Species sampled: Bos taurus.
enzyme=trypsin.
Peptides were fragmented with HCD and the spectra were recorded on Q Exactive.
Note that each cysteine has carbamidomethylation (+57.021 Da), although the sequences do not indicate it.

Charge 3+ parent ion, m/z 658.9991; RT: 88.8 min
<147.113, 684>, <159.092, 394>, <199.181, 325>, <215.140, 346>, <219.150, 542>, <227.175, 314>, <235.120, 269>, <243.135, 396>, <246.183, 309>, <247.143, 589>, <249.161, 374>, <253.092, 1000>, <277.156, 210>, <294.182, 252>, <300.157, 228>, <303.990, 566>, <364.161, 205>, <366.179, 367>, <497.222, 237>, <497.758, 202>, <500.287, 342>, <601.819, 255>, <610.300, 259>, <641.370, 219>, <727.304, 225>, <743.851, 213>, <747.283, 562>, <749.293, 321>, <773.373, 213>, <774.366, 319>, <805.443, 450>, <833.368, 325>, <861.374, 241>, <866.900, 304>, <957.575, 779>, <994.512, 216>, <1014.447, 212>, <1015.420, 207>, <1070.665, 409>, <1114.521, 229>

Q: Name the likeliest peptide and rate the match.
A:
1. DHLMLYPYHLSDIMVK	99%

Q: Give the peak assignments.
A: y1+ = 147.11, y2+ = 246.18, y7+ = 805.44, y10++ = 601.82, b2+ = 253.09, b3+ = 366.18, b4+ = 497.22, b5+ = 610.30, b6+ = 773.37

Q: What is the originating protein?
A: Family with sequence similarity 91 member A1 (FAM91A1, A0AAA9TVP9), residues 73 to 88.

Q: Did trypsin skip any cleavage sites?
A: It has none.